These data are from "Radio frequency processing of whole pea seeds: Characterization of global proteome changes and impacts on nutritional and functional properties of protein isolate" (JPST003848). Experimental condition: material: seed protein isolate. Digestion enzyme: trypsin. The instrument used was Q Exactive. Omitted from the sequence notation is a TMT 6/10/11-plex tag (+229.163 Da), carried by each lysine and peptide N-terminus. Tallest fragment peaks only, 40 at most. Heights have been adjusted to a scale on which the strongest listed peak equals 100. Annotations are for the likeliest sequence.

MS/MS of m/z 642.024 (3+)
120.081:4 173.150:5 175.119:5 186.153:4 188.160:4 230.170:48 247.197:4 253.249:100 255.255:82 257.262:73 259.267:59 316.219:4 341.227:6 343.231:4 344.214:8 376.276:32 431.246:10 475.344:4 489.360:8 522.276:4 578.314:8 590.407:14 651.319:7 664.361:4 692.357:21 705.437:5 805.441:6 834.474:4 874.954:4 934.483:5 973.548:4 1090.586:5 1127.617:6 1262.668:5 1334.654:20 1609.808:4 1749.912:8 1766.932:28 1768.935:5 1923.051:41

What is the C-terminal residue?
That is lysine (K).

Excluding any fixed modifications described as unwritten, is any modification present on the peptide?
No reportable modification.

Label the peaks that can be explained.
376.276 = y1, 489.360 = y2, 590.407 = y3, 705.437 = y4, 834.474 = y5, 344.214 = b1, 431.246 = b2, 578.314 = b3, 692.357 = b4, 805.441 = b5, 934.483 = b6, 1090.586 = b7, 1334.654 = b9, 973.548 = y6-NH3, 316.219 = a1, 664.361 = a4, 120.081 = Imm-F, 230.170 = cleaved tag

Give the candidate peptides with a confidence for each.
{"NSFNLEREDTIK": "99%"}

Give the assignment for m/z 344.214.
Peak m/z 344.214 -> b1: the first residue (N), charge 1+.

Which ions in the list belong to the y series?
y1, y2, y3, y4 and y5.